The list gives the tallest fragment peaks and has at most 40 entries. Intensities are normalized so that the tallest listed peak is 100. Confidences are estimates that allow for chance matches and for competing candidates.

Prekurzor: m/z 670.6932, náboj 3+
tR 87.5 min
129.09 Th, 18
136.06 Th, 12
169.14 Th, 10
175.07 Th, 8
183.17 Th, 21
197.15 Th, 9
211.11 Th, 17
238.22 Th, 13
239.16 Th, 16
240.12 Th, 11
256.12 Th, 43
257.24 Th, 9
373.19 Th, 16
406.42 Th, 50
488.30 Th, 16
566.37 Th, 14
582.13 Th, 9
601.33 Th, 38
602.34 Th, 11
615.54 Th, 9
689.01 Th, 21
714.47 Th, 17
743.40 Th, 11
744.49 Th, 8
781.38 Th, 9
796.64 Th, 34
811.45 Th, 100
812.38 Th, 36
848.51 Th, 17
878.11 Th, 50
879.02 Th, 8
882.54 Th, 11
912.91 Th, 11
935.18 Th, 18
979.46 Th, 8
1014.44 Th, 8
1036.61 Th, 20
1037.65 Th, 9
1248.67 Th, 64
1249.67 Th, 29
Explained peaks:
175.07 y1
373.19 y3
488.30 y4
601.33 y5
714.47 y6
811.45 y7
406.42 y7(2+)
882.54 y8
979.46 y9
1036.61 y10
1248.67 y12
689.01 y13(2+)
796.64 y15(2+)
878.11 y16(2+)
935.18 y17(2+)
256.12 b2
239.16 b2-NH3
1014.44 b9-NH3
136.06 imm. Y
602.34 y5 isotope
812.38 y7 isotope
1037.65 y10 isotope
1249.67 y12 isotope
Top hit: (+42.01)-VNYSQKPDGPAPIIDVVR, probability 0.85
Molecular formula: C90H144N24O28 | Bonds covered: 14 of 17 | Precursor neutral mass: 2009.058 Da | Order not fixed by the main ion series: S4-Q5, P7-D8

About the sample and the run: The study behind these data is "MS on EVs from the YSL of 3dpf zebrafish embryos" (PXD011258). The biological source of the sample is Danio rerio. Embryos dissociated with collagenase I; exosomes isolated from supernatant by ultracentrifugation; GFP-trap enrichment; nanoLC C18 100 min gradient on Orbitrap Fusion, HCD with ion trap MS2. Sample details: material: extracellular vesicles. The enzyme used for digestion was trypsin. Which instrument and fragmentation? LTQ Orbitrap and HCD. Fragment tolerance: 0.5 m/z.